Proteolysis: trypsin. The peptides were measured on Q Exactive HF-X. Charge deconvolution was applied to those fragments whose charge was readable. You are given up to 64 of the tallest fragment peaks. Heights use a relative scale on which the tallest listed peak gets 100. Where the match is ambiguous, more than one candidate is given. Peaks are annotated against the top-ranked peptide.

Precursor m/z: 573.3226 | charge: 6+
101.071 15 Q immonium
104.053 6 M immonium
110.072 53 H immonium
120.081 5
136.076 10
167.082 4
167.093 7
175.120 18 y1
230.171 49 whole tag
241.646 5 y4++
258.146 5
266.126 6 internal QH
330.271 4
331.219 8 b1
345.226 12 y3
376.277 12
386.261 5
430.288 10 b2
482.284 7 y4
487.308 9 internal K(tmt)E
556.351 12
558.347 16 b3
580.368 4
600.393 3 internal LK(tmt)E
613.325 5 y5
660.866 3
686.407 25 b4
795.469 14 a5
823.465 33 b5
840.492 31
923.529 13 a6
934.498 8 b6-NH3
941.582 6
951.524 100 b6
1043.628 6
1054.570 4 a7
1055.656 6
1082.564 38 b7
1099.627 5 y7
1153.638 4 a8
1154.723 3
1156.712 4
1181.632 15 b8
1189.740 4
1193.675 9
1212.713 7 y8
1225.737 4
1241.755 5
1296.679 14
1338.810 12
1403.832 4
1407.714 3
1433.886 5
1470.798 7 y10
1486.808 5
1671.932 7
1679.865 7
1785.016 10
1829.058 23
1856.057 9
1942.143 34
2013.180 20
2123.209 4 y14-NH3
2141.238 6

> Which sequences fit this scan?
#1 (tmt)-TVQQHQMVNQALK(tmt)EEIK(tmt)EMHGLR (0.99)

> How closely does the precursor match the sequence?
From the calculated m/z, 573.3222, an error of +0.7 ppm follows.